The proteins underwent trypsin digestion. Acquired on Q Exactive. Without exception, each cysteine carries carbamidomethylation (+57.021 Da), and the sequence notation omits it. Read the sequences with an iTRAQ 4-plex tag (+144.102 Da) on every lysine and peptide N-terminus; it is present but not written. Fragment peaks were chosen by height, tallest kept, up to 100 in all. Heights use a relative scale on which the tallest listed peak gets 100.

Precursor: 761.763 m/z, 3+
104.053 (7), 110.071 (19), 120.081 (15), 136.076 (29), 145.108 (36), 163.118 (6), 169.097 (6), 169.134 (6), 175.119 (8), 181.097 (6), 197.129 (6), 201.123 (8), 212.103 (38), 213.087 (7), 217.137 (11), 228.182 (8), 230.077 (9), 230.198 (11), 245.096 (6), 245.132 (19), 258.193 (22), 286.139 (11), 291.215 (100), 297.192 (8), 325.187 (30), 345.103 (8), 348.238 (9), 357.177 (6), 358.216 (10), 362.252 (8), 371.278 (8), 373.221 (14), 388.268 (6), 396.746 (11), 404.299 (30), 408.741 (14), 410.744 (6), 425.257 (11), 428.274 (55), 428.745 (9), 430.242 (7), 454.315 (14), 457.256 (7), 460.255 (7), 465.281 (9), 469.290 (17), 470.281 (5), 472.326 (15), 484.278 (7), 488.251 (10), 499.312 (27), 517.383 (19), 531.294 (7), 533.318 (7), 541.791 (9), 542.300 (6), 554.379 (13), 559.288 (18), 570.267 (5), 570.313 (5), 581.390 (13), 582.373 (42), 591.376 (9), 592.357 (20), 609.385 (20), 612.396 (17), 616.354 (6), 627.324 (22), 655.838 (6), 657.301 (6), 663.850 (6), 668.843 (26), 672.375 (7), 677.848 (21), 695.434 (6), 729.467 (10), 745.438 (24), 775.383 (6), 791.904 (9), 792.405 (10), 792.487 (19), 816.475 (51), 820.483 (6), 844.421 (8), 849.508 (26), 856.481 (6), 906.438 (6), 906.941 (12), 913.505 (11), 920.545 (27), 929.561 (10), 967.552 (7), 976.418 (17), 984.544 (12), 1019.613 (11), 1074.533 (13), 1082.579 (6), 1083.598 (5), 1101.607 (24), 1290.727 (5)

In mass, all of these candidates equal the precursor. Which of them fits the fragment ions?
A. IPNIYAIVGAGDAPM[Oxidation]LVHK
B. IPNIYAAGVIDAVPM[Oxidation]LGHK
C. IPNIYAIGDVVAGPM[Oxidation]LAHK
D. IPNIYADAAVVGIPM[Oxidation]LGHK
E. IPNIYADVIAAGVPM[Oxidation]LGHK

Candidate C.

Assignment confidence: very high
Peak assignments: 104.053 is imm M; 110.071 is imm H; 136.076 is imm Y; 145.108 is cleaved tag; 230.198 is a1; 258.193 is b1; 286.139 is internal IGD; 291.215 is y1; 325.187 is internal PNI; 357.177 is internal AIGD; 396.746 is y6-CH4SO++; 425.257 is y7-CH4SO++; 428.274 is y2; 428.745 is y6++; 457.256 is y7++; 469.290 is b3; 488.251 is internal PNIY; 499.312 is y3; 554.379 is a4; 559.288 is internal PNIYA; 582.373 is b4; 612.396 is y4; 672.375 is internal PNIYAI; 695.434 is y5-CH4SO; 745.438 is b5; 792.487 is y6-CH4SO; 816.475 is b6; 849.508 is y7-CH4SO; 856.481 is y6; 913.505 is y7; 920.545 is y8-CH4SO; 929.561 is b7; 984.544 is y8; 1019.613 is y9-CH4SO; 1101.607 is b9; 1290.727 is y12-CH4SO